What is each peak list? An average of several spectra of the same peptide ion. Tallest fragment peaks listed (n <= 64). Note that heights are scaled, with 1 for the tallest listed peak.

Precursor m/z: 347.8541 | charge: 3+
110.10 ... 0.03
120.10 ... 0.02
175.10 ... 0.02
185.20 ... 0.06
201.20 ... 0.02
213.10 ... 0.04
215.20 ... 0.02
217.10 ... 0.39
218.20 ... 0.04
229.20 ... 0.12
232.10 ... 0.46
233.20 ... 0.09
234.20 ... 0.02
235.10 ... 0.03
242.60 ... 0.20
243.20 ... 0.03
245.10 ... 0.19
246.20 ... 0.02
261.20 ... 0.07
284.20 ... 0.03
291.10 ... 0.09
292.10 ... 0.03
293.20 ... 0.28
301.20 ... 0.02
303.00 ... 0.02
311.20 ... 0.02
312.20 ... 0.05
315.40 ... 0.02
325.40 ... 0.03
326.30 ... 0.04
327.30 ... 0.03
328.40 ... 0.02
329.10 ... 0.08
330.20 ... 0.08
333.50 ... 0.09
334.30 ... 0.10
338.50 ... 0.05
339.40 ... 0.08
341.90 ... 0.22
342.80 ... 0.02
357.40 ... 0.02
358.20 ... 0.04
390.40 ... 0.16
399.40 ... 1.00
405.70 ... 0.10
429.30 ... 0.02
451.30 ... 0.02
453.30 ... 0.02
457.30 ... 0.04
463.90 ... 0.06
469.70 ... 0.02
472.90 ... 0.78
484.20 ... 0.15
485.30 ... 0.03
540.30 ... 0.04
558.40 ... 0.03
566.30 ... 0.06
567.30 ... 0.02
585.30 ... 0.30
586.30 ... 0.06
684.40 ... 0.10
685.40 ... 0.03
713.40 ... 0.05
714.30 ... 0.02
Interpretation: PFLVTHDGR, 0.99
Modifications: none
Elemental formula: C47H72N14O13
Matched intensity: 76%
Stretches of unproven order: H6-D7
Annotation: 175.10 y1 | 232.10 y2 | 484.20 y4 | 242.60 y4^2 | 585.30 y5 | 293.20 y5^2 | 684.40 y6 | 399.40 y7^2 | 472.90 y8^2 | 245.10 b2 | 358.20 b3 | 457.30 b4 | 229.20 b4^2 | 558.40 b5 | 405.70 b7^2 | 329.10 y3-H2O | 390.40 y7-H2O^2 | 540.30 b5-H2O | 217.10 a2 | 341.90 p-H2O^3 | 110.10 imm(H) | 120.10 imm(F) | 485.30 y4 13C | 586.30 y5 13C | 685.40 y6 13C

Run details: Organism of origin: Schizosaccharomyces pombe. Which fragmentation method? CID. Low-resolution MS/MS; allow 0.5 m/z on fragment masses.